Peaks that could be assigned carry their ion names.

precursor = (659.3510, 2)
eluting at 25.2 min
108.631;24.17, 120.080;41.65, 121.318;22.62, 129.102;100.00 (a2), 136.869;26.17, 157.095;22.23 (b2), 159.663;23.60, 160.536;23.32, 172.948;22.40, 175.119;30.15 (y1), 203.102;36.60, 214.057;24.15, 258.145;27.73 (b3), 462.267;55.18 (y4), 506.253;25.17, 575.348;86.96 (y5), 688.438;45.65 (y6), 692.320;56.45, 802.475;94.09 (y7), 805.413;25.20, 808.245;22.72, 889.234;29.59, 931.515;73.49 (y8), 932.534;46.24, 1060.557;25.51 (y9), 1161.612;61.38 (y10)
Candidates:
1. GVTEENLLSTVR, probability 99%
Modifications: none
Elemental formula: C55H96N16O21
Theoretical neutral mass: 1316.6936 Da
Share of listed intensity explained: 58%
Protein: TIGR03960 family B12-binding radical SAM protein (CPZ25_003240, A0A4P9C6Z8)
Precursor neutral mass: 1316.687 Da

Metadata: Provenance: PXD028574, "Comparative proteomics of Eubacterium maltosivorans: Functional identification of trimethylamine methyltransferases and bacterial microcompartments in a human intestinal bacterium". Derived from Eubacterium maltosivorans. Sample details: material: cells; medium: basal medium with 2.5 g/L peptone and 2.5 g/L yeast extract; time: late exponential phase. The protease used was trypsin. The instrument in this experiment was Orbitrap Exploris 480; ions were fragmented by HCD.